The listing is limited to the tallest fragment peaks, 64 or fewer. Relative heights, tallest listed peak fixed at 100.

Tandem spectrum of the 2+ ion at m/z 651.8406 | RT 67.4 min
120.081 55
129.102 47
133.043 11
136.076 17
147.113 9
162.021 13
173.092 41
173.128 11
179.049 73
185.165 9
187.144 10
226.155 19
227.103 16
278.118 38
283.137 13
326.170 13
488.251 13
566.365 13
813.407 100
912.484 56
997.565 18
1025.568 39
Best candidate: RTETPLDVLVC(+57.02) - confident
Mods: carbamidomethylation on C11 | Formula: C55H95N15O19S | Calculated monoisotopic mass: 1301.6649 Da | Bond coverage: 5 of 10 | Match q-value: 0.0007 | Peptide ends: one end was not made by the enzyme
Fragment matches:
813.407: b7
179.049: y1
912.484: b8
1025.568: b9
278.118: y2
997.565: a9
488.251: b4
326.170: internal PLD
133.043: imm(C(cam))

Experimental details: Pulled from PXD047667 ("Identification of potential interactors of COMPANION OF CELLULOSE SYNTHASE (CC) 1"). Organism(s): Arabidopsis thaliana. Digestion was done with trypsin. The mass spectrometer used was Q Exactive HF, with HCD as the fragmentation method.